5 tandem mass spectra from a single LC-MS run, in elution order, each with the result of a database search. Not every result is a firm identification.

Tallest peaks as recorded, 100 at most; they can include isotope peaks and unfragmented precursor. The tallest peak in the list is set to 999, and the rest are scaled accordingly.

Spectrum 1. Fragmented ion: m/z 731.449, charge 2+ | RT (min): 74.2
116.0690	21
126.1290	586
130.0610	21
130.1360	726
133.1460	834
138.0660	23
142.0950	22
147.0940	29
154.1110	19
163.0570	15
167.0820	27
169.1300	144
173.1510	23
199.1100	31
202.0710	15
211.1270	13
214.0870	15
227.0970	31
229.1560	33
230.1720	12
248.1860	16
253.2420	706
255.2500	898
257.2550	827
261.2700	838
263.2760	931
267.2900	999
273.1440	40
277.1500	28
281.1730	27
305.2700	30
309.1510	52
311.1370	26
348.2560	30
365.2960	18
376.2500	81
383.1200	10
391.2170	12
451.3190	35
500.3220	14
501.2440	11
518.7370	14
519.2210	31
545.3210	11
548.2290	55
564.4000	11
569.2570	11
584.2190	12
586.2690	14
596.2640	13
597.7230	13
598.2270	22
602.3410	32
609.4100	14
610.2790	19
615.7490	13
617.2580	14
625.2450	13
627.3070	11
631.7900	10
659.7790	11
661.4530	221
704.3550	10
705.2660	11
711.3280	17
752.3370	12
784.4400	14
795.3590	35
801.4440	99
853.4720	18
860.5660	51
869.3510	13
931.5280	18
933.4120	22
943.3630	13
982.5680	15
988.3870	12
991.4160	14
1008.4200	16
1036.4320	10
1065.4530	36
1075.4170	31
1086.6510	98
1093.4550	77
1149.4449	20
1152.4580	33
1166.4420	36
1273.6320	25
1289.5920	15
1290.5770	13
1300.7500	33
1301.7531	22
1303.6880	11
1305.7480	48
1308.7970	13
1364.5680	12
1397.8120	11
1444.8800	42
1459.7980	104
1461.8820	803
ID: [+304.2071]-APEQAPLK[+304.2071] (prob. 25%)
Peak assignments:
126.1290 → reporter ion
130.1360 → reporter ion
133.1460 → reporter ion
348.2560 → a(1)
376.2500 → b(1)
451.3190 → y(1)
564.4000 → y(2)
602.3410 → b(3)
661.4530 → y(3)
801.4440 → b(5)
860.5660 → y(5)
1086.6510 → y(7)
1461.8820 → parent

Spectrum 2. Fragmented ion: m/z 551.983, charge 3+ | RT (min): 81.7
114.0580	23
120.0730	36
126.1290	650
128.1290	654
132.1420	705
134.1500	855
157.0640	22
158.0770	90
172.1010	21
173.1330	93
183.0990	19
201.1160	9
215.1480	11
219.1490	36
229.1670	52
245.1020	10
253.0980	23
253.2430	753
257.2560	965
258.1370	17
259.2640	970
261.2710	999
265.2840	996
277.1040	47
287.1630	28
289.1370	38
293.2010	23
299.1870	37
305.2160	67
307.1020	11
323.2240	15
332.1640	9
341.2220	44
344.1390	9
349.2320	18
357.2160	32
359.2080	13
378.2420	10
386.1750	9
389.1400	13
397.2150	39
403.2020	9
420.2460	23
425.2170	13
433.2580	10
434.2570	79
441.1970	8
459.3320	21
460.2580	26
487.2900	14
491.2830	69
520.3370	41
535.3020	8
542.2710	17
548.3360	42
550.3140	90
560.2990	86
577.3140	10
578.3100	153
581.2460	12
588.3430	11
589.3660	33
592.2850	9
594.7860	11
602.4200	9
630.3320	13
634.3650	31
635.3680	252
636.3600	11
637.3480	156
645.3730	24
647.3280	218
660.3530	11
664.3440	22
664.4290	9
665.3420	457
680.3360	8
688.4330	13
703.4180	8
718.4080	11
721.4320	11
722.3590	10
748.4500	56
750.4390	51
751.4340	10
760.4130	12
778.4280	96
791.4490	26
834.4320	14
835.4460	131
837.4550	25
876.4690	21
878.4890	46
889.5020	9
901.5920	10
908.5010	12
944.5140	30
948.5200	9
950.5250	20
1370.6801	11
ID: [+304.2071]-EGSSIGAIDS[-18.0106]K[+304.2071] (prob. 65%); alternatively [+304.2071]-EGSSIGAID[-18.0106]SK[+304.2071] (prob. 20%)
Positional isomers that this scan does not fully resolve.
Peak assignments, taking the likeliest candidate:
126.1290 → reporter ion
128.1290 → reporter ion
132.1420 → reporter ion
134.1500 → reporter ion
305.2160 → tag ion
434.2570 → b(1)
491.2830 → b(2)
520.3370 → y(2)
550.3140 → a(3)
560.2990 → b(3)-H2O
578.3100 → b(3)
635.3680 → y(3)
637.3480 → a(4)
647.3280 → b(4)-H2O
665.3420 → b(4)
748.4500 → y(4)
760.4130 → b(5)-H2O
778.4280 → b(5)
835.4460 → b(6)

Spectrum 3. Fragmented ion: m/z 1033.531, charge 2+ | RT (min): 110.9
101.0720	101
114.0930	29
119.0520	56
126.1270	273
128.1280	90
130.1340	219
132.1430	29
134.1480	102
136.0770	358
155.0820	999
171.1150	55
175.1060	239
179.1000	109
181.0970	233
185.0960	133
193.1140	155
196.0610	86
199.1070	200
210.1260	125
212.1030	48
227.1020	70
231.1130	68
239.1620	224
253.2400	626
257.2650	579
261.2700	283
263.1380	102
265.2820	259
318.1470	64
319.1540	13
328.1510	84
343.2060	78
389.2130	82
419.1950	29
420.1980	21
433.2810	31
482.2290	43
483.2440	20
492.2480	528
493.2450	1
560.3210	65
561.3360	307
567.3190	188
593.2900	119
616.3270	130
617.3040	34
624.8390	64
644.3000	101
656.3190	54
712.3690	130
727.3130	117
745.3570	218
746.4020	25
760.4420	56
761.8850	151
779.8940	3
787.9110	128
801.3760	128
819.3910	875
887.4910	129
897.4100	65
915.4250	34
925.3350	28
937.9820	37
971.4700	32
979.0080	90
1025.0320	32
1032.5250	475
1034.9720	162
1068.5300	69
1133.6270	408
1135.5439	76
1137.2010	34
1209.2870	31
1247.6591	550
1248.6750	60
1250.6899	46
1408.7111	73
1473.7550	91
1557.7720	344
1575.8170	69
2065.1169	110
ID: [+304.2071]-QQPTQFVNPETPGYVG (prob. 99%)
Modified residues: a TMTpro tag on the N-terminus | Theoretical neutral mass: 2065.0441 Da | Intensity explained: 40% | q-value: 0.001 | Peptide ends: one end was not made by the enzyme | Residues the ladder does not order: P3-Q5, F6-V7, P9-E10, P12-Y14, V15-G16
Peak assignments:
101.0720 → Q immonium
126.1270 → reporter ion
128.1280 → reporter ion
130.1340 → reporter ion
132.1430 → reporter ion
134.1480 → reporter ion
136.0770 → Y immonium
175.1060 → y(2)
318.1470 → internal PGY
328.1510 → internal PET
419.1950 → internal TPGY
433.2810 → b(1)
492.2480 → y(5)
561.3360 → b(2)
593.2900 → y(6)
801.3760 → y(8)-H2O
819.3910 → y(8)
887.4910 → b(5)
915.4250 → y(9)-H2O
1025.0320 → parent-NH3(2+)
1133.6270 → b(7)
1247.6591 → b(8)
1473.7550 → b(10)
1557.7720 → b(11)-NH3

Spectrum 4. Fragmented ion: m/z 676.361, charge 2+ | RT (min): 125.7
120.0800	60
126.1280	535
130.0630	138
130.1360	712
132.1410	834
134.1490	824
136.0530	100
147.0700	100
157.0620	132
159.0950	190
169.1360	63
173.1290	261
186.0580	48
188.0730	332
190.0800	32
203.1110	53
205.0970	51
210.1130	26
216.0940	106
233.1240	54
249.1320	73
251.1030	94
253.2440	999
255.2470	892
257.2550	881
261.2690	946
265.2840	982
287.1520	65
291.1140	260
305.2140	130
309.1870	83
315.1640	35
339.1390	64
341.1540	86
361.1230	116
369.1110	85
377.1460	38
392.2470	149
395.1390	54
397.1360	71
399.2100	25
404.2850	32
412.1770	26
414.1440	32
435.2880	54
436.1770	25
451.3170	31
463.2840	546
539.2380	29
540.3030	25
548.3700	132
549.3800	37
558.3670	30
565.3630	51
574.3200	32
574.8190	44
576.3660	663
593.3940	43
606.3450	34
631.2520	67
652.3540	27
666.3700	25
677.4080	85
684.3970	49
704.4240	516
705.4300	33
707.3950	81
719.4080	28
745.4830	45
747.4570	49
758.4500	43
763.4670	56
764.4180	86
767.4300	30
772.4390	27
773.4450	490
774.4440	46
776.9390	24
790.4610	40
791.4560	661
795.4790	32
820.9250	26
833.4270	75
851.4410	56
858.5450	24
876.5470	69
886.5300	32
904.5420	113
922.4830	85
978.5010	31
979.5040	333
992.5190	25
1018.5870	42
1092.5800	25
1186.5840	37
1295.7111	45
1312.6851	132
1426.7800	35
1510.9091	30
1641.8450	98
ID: [+304.2071]-SALQSINEW (prob. 99%)
Modified residues: a TMTpro tag on the N-terminus | Theoretical neutral mass: 1350.7104 Da | Intensity explained: 41% | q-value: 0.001 | Peptide ends: one end was not made by the enzyme | Residues the ladder does not order: none
Peak assignments:
126.1280 → reporter ion
130.1360 → reporter ion
132.1410 → reporter ion
134.1490 → reporter ion
205.0970 → y(1)
305.2140 → tag ion
315.1640 → internal SIN
392.2470 → b(1)
435.2880 → a(2)
463.2840 → b(2)
548.3700 → a(3)
576.3660 → b(3)
704.4240 → b(4)
705.4300 → b(4) M+1
763.4670 → a(5)
773.4450 → b(5)-H2O
774.4440 → b(5)-H2O M+1
791.4560 → b(5)
876.5470 → a(6)
886.5300 → b(6)-H2O
904.5420 → b(6)
1018.5870 → b(7)

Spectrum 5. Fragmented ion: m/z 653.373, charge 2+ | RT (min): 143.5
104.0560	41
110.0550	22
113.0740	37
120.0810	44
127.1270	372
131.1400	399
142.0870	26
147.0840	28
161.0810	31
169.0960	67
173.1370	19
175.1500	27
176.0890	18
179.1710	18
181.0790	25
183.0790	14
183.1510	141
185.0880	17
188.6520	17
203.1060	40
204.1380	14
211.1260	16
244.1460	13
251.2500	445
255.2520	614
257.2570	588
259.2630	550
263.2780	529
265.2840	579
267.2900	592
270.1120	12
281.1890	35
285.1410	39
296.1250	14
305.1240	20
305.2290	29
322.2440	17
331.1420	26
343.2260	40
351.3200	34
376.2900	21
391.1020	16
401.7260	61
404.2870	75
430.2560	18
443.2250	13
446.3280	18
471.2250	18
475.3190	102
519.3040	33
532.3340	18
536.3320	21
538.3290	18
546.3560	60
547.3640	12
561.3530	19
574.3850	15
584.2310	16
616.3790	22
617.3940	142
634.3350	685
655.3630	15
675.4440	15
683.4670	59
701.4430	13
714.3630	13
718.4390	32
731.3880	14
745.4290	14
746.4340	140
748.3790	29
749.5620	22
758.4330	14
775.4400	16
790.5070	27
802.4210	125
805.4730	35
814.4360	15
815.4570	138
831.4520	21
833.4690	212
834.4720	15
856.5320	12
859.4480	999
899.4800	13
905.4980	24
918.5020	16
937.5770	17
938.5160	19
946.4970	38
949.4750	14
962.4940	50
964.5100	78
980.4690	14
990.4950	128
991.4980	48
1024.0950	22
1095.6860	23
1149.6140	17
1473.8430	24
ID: [+304.2071]-VAAAESMPLL (prob. 75%)
Peak assignments:
127.1270 → reporter ion
131.1400 → reporter ion
376.2900 → a(1)
404.2870 → b(1)
475.3190 → b(2)
546.3560 → b(3)
547.3640 → b(3) M+1
617.3940 → b(4)
718.4390 → a(5)
746.4340 → b(5)
805.4730 → a(6)
815.4570 → b(6)-H2O
833.4690 → b(6)
834.4720 → b(6) M+1
946.4970 → b(7)-H2O
964.5100 → b(7)

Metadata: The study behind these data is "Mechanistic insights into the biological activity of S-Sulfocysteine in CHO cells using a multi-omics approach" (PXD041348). Biological source: Cricetulus griseus. Digestion was done with trypsin. Instrument: timsTOF Pro.